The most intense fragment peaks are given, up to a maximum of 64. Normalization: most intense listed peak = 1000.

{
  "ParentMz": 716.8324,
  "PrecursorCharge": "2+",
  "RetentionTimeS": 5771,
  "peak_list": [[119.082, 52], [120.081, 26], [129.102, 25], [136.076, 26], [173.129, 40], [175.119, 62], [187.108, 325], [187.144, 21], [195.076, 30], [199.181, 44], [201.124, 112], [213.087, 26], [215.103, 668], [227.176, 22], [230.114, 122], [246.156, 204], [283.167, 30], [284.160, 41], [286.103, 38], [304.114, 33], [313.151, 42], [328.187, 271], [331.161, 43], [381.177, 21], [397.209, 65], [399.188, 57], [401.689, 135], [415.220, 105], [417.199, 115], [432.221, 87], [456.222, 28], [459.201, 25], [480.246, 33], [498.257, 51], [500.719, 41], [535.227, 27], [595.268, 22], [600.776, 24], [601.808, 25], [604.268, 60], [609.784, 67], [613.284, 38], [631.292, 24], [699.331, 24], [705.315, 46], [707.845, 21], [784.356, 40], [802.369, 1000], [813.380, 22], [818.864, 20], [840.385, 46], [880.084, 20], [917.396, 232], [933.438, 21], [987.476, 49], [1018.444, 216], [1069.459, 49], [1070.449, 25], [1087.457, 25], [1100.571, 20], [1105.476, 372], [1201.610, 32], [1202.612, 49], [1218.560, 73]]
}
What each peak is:
int. LS-28: 173.13
y1: 175.12
a2: 187.11
int. LS: 201.12
int. DP: 213.09
b2: 215.10
y2: 246.16
int. STD-18: 286.10
int. STD: 304.11
b3: 328.19
b4-18: 397.21
y8^2+: 401.69
b4: 415.22
int. LSTD: 417.20
y4: 432.22
y9^2+: 459.20
b5-18: 498.26
y10-18^2+: 500.72
y12-18^2+: 600.78
y6: 604.27
y12^2+: 609.78
b6-18: 613.28
b6: 631.29
y7: 705.32
y8-18: 784.36
y8: 802.37
y9: 917.40
y10: 1018.44
y11-18: 1087.46
y11: 1105.48
y12: 1218.56
Likeliest peptide: DVLSTDPTGDADAR
Est. probability: 99%
Modifications: none | Theoretical neutral mass: 1431.6478 Da | Mass error: +1.7 ppm | Intensity explained: 80% | Order not shown by the fragments: D1-V2, G9-D10, A11-D12
Probably co-isolated: TQTISTETIHATAG [z=2] - b2 230.11, b3 331.16, y5 456.22, y10 987.48, y12 1201.61

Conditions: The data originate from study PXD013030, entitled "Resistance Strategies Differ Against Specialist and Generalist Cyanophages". The sample: organism: Synechococcus; treatment: cyanophage infection. Enzymatic digestion was performed using trypsin. Recorded with HCD fragmentation (instrument: Q Exactive).